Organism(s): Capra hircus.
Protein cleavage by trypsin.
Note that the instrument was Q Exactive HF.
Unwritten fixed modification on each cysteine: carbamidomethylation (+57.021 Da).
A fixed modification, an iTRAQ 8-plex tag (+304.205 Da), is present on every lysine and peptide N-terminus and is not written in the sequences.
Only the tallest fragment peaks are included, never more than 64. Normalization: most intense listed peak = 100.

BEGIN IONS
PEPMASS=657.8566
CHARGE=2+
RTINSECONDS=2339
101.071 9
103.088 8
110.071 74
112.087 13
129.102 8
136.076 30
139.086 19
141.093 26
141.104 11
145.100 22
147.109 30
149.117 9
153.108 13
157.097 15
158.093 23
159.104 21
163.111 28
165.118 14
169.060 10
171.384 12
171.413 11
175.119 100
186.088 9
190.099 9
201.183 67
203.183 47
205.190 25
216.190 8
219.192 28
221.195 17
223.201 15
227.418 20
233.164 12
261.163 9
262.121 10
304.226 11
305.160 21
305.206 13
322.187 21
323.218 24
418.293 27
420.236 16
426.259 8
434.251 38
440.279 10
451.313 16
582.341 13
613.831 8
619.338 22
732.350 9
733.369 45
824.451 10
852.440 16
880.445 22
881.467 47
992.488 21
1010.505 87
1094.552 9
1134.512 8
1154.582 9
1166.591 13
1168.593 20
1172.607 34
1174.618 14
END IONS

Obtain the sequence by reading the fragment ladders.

The precursor ion (m/z 657.8566, charge 2+) has a neutral mass of 1313.699 Da.

y series, reading in from the C-terminus, initial value water plus a proton (19.018):
y1 175.119: +156.101 = R
y2 322.187: +147.068 = F
y4 582.341: +260.154 = possibly F + L/I
y6 824.451: +242.110 = possibly E + L/I, or N + Q
y7 881.467: +57.016 = G
Gap between the last y ion and the whole peptide (MH+): 433.24 = E with the terminal +304.21

b ions, from the N-terminus, starting at a proton (1.007):
b1 434.251: +433.244 = E with the terminal +304.21
b3 619.338: +185.087 = possibly A + N, or G + Q
b4 733.369: +114.031 = N
b5 880.445: +147.076 = F
Gap between the last b ion and the whole peptide (MH+, less water): 416.25 = a gap that this step does not resolve

Between the cleavages of b 619.338 and y 824.451, by the precursor mass: 128.08 = Q
Between the cleavages of b 880.445 and y 322.187, by the precursor mass: 113.08 = L/I

The match is EGQNFIFR (calculated mass 1313.703 Da). Telling L from I takes more than these masses.

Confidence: 99%
Interpreted peaks:
ion	m/z
y1	175.119
y7	881.467
b4	733.369
b1	434.251
y1-NH3	158.093
b3	619.338
b5	880.445
y2	322.187
y2-NH3	305.160
y4	582.341
R-NH3 immonium	112.087
y6	824.451
Q immonium	101.071